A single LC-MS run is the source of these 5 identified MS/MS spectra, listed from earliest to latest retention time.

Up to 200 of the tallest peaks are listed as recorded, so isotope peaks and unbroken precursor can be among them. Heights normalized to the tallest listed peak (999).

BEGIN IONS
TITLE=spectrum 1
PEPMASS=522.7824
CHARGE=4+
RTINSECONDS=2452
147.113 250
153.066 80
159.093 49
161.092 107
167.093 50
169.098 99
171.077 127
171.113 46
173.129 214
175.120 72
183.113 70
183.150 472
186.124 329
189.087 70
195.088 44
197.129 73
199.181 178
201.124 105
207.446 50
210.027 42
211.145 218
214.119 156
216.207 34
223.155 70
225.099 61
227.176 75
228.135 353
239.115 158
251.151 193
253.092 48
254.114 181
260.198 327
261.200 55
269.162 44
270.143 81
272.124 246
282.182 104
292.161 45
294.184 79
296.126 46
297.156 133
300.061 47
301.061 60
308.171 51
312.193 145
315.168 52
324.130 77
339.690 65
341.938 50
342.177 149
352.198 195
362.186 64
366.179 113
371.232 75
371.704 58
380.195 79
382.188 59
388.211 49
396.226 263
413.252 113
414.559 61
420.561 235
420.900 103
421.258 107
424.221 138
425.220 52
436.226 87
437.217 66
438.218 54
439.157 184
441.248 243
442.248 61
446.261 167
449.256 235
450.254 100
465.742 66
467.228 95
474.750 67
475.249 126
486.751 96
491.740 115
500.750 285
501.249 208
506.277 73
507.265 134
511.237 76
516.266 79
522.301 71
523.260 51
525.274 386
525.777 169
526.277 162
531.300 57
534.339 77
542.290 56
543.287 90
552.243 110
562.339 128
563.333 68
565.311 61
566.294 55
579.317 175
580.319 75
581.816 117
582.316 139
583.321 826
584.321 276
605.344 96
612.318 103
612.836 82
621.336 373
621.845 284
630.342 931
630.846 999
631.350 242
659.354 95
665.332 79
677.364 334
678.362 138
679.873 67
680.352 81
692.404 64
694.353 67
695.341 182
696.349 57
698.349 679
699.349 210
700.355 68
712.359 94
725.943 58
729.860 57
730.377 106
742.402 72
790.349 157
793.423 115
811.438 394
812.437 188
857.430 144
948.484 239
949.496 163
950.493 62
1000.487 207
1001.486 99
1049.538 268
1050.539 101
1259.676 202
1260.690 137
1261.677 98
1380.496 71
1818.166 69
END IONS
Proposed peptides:
- GGLNVTSTVPLTHIDHGEIK	99%
Formula: C91H150N26O30
Species: Gibberella zeae
Marked peaks:
147.113: y1
161.092: int TS-CO
167.093: int HG-CO
171.077: int TS-H2O
171.113: int GL
173.129: int VT-CO
183.113: int VT-H2O
183.150: int PL-CO
186.124: int NV-CO
189.087: int TS
195.088: int HG
197.129: int VP
201.124: int VT
211.145: int PL
214.119: int NV
225.099: int DH-CO
228.135: b3
239.115: int TH
253.092: int DH
260.198: y2
261.200: y2 isotope
292.161: y5 2+
294.184: int PLT-H2O
297.156: int NVT-H2O
312.193: int PLT
315.168: int NVT
324.130: int HGE
342.177: b4
352.198: int LTH
366.179: int HID
371.232: y3-H2O
388.211: y10 3+
413.252: a5
420.561: y11 3+
420.900: y11 3+ isotope
424.221: b5-NH3
425.220: b5-NH3 isotope
437.217: int HGEI
439.157: int DHGE
441.248: b5
442.248: b5 isotope
446.261: y4
449.256: int PLTH
450.254: int PLTH isotope
465.742: y8-H2O 2+
467.228: int THID
474.750: y8 2+
516.266: y9-H2O 2+
525.274: y9 2+
525.777: y9 2+ isotope
526.277: y9 2+ 2nd isotope
542.290: b6
562.339: int PLTHI
565.311: y5-H2O
566.294: y5-NH3
581.816: y10 2+
582.316: y10 2+ isotope
583.321: y5
584.321: y5 isotope
621.336: y11-H2O 2+
630.342: y11 2+
630.846: y11 2+ isotope
631.350: y11 2+ 2nd isotope
677.364: int PLTHID
678.362: int PLTHID isotope
679.873: y12 2+
698.349: y6
699.349: y6 isotope
700.355: y6 2nd isotope
712.359: b8-H2O
730.377: b8
793.423: y7-H2O
811.438: y7
812.437: y7 isotope
948.484: y8
1049.538: y9
1050.539: y9 isotope
1259.676: y11
1260.690: y11 isotope
Likely interfering peptide: LHMEFDQNDVDHVTVMR, charge 4, m/z 522.24; its peaks: y1 175.120, b2 251.151, y4 506.277, b4 511.237, y5 605.344, y6 742.402, y7 857.430

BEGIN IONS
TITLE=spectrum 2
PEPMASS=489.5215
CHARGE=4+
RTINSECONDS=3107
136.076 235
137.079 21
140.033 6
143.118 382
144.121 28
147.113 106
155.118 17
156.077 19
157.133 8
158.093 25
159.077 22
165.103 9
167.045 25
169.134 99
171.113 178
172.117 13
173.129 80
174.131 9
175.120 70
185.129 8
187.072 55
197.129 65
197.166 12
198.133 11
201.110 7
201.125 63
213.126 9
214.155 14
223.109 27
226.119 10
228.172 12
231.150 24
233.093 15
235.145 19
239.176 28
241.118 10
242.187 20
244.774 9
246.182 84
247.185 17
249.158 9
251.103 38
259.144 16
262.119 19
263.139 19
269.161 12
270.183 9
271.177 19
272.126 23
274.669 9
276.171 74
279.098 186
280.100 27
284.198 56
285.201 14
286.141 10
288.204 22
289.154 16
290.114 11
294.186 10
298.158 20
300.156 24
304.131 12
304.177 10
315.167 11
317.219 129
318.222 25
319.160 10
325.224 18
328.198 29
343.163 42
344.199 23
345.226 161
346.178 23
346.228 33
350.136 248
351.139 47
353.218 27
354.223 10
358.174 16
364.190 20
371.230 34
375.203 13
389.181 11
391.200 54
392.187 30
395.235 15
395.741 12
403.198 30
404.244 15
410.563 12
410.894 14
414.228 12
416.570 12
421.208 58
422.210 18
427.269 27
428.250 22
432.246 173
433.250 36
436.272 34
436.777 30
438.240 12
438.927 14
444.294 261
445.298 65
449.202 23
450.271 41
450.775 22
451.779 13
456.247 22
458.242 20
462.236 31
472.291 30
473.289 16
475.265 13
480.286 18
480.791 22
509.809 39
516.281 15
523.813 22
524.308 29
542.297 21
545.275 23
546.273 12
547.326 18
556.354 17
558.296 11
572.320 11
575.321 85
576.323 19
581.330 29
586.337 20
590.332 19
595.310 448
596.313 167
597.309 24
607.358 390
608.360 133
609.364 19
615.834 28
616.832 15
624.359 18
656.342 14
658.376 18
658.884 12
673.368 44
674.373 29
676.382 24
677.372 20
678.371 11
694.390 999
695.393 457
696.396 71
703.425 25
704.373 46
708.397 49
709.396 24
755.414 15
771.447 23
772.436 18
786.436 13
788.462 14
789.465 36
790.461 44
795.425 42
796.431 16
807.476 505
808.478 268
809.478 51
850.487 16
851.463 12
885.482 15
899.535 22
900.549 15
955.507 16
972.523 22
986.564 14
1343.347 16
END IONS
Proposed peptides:
- FKDALKPVFNSLYDAVK	99%
Formula: C93H143N21O25
Species: Gibberella zeae
Marked peaks:
136.076: immonium Y
137.079: immonium Y isotope
147.113: y1
223.109: b4-NH3 2+
228.172: y2-H2O
235.145: b6 3+
246.182: y2
247.185: y2 isotope
259.144: b2-NH3
276.171: b2
286.141: int DAV
289.154: y5-H2O 2+
298.158: y5 2+
300.156: int DAL
315.167: int KDA
317.219: y3
318.222: y3 isotope
325.224: int KPV
344.199: int PVF
346.178: int SLY-H2O
350.136: int YDA
351.139: int YDA isotope
364.190: int SLY
391.200: b3
416.570: b11 3+
428.250: int KDAL
432.246: y4
433.250: y4 isotope
449.202: int YDAV
450.271: b8 2+
450.775: b8 2+ isotope
458.242: int PVFN
462.236: b4
472.291: int KPVF
523.813: b9 2+
545.275: int PVFNS
546.273: int PVFNS isotope
547.326: a5
558.296: b5-NH3
572.320: b10-NH3 2+
575.321: b5
576.323: b5 isotope
595.310: y5
596.313: y5 isotope
615.834: b11-NH3 2+
708.397: y6
709.396: y6 isotope
795.425: y7
796.431: y7 isotope
899.535: b8

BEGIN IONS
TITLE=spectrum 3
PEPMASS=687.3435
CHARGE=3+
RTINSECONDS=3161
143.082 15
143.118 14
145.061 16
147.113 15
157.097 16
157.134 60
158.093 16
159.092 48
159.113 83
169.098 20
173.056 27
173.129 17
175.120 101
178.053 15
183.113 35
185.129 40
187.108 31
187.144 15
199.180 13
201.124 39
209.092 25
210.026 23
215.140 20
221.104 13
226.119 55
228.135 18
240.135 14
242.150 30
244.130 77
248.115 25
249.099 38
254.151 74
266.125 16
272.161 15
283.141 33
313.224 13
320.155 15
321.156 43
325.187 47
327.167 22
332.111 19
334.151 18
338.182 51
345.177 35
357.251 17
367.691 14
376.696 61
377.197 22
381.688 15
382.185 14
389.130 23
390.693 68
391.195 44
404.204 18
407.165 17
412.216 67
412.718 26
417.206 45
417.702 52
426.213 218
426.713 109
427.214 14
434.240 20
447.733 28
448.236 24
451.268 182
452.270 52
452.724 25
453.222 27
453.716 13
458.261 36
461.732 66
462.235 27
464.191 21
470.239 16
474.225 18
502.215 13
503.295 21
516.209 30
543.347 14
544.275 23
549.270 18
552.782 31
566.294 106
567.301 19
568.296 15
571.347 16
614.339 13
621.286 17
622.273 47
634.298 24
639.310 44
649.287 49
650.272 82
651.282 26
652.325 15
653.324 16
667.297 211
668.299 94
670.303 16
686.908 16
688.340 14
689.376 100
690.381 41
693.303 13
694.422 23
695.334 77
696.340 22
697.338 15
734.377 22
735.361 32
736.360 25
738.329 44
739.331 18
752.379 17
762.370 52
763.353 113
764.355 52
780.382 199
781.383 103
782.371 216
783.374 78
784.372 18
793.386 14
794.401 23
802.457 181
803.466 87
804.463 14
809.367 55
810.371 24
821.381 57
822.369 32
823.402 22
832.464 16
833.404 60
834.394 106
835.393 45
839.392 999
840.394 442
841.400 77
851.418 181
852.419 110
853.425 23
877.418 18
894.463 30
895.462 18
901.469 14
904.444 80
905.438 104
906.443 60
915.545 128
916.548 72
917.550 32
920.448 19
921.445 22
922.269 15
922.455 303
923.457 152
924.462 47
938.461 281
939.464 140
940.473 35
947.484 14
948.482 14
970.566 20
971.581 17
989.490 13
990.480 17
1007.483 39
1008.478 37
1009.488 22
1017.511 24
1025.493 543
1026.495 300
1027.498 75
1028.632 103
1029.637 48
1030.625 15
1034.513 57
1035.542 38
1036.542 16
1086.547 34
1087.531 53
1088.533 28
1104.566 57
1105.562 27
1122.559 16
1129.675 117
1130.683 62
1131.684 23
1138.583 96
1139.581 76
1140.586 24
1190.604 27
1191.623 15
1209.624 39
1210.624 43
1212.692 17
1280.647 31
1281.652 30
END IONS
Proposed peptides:
- QHGTGWIAAISVGSEDLYR	99%
Formula: C91H138N26O29
Marked peaks:
143.082: int AA
145.061: int GS
157.097: int VG
157.134: int IA-CO
158.093: y1-NH3
159.092: immonium W
159.113: int SV-CO
169.098: int SV-H2O
173.129: int IS-CO
175.120: y1
183.113: int IS-H2O
185.129: int IA
187.108: int SV
201.124: int IS
248.115: b2-H2O
249.099: b2-NH3
254.151: int AIS-H2O
266.125: b2
272.161: int AIS
321.156: y2-NH3
332.111: int SED
334.151: b6 2+
338.182: y2
381.688: b7-H2O 2+
382.185: b7-NH3 2+
389.130: int GSED
390.693: b7 2+
391.195: b7 2+ isotope
407.165: b4-NH3
417.206: b8-H2O 2+
417.702: b8-NH3 2+
426.213: b8 2+
426.713: b8 2+ isotope
427.214: b8 2+ 2nd isotope
434.240: y3-NH3
451.268: y3
452.270: y3 isotope
452.724: b9-H2O 2+
453.222: b9-NH3 2+
461.732: b9 2+
462.235: b9 2+ isotope
464.191: b5-NH3
549.270: y4-NH3
552.782: b11-H2O 2+
566.294: y4
567.301: y4 isotope
649.287: b6-H2O
650.272: b6-NH3
667.297: b6
668.299: b6 isotope
695.334: y5
696.340: y5 isotope
697.338: y5 2nd isotope
762.370: b7-H2O
763.353: b7-NH3
764.355: b7-NH3 isotope
780.382: b7
781.383: b7 isotope
782.371: y6
783.374: y6 isotope
784.372: y6 2nd isotope
821.381: y7-H2O
822.369: y7-NH3
833.404: b8-H2O
834.394: b8-NH3
835.393: b8-NH3 isotope
839.392: y7
840.394: y7 isotope
841.400: y7 2nd isotope
851.418: b8
852.419: b8 isotope
853.425: b8 2nd isotope
894.463: a9
895.462: a9 isotope
904.444: b9-H2O
905.438: b9-NH3
906.443: b9-NH3 isotope
920.448: y8-H2O
921.445: y8-H2O isotope
922.455: b9
923.457: b9 isotope
924.462: b9 2nd isotope
938.461: y8
939.464: y8 isotope
940.473: y8 2nd isotope
1007.483: y9-H2O
1008.478: y9-H2O isotope
1009.488: y9-H2O 2nd isotope
1025.493: y9
1026.495: y9 isotope
1027.498: y9 2nd isotope
1035.542: b10
1036.542: b10 isotope
1104.566: b11-H2O
1105.562: b11-H2O isotope
1138.583: y10
1139.581: y10 isotope
1140.586: y10 2nd isotope
1209.624: y11
1210.624: y11 isotope
1280.647: y12
1281.652: y12 isotope
Likely interfering peptide: DKTLIIWNLTR, charge 2, m/z 686.90; its peaks: b2 244.130, b3 345.177, b4 458.261, y4 503.295, b5 571.347, y5 689.376, y6 802.457, y7 915.545, y8 1028.632, y9 1129.675

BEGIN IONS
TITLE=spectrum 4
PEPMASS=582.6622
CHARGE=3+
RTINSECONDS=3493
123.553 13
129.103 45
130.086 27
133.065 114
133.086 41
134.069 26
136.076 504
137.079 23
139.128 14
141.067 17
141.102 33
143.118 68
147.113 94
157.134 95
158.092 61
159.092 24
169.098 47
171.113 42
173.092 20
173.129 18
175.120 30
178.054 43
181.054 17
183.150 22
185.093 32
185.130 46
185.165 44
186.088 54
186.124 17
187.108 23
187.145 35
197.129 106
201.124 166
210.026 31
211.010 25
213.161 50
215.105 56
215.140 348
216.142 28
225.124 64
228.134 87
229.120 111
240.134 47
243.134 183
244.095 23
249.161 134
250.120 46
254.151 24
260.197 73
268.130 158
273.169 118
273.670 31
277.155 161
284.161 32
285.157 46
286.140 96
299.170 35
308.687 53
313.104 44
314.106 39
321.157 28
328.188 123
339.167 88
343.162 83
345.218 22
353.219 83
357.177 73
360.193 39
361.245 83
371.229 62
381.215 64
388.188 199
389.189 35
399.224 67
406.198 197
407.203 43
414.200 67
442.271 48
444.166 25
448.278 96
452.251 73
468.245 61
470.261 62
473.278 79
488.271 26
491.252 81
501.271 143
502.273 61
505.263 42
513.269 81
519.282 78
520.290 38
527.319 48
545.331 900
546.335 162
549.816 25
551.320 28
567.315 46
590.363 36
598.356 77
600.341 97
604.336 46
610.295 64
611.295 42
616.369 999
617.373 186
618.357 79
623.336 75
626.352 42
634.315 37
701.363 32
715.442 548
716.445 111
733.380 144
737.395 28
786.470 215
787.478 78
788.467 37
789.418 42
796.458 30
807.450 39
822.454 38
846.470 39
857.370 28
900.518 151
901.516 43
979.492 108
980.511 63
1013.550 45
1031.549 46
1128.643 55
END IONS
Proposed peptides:
- ELYLVDLNAVAPSTIK	99%
Formula: C80H132N18O25
Species: Gibberella zeae
Marked peaks:
129.103: y1-H2O
130.086: y1-NH3
136.076: immonium Y
137.079: immonium Y isotope
141.102: int AP-CO
143.118: int AV-CO
147.113: y1
158.092: int NA-CO
169.098: int AP
171.113: int AV
185.093: int PS
185.165: int LV-CO
186.088: int NA
187.108: int VD-CO
201.124: int DL-CO
213.161: int LV
215.105: int VD
215.140: a2
216.142: a2 isotope
225.124: b2-H2O
228.134: int LN
229.120: int DL
243.134: b2
249.161: int LY-CO
260.197: y2
268.130: int PST-H2O
273.169: y5 2+
273.670: y5 2+ isotope
277.155: int LY
285.157: int NAV
286.140: int PST
299.170: int LNA
308.687: y6 2+
328.188: int LVD
343.162: int DLN
357.177: int APST
361.245: y3
388.188: b3-H2O
389.189: b3-H2O isotope
399.224: int PSTI
406.198: b3
407.203: b3 isotope
414.200: int DLNA
448.278: y4
491.252: int YLVD
501.271: b4-H2O
502.273: b4-H2O isotope
519.282: b4
527.319: y5-H2O
545.331: y5
546.335: y5 isotope
598.356: y6-H2O
600.341: b5-H2O
616.369: y6
617.373: y6 isotope
618.357: b5
715.442: y7
716.445: y7 isotope
733.380: b6
786.470: y8
787.478: y8 isotope
846.470: b7
900.518: y9
901.516: y9 isotope
1031.549: b9
1128.643: y11

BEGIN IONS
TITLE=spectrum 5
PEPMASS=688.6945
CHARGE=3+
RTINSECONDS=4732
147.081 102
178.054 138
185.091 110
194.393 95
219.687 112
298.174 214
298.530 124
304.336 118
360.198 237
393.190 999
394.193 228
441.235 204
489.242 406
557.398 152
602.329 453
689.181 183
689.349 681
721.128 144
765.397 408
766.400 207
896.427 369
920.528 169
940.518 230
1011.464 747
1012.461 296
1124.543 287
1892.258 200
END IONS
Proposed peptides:
- TTLAPLTEIIDMYIEGQR	90%
Formula: C91H150N22O30S
Marked peaks:
185.091: b2-H2O
298.174: b3-H2O
360.198: y3
441.235: int PLTE
489.242: y4
602.329: y5
765.397: y6
766.400: y6 isotope
896.427: y7
940.518: b9
1011.464: y8
1012.461: y8 isotope
1124.543: y9

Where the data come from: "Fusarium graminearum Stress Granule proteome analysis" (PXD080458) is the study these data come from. This sample is of Fusarium graminearum origin. The sample: extract: stress granule-enriched fraction. The digest was prepared with trypsin. Instrument | Q Exactive.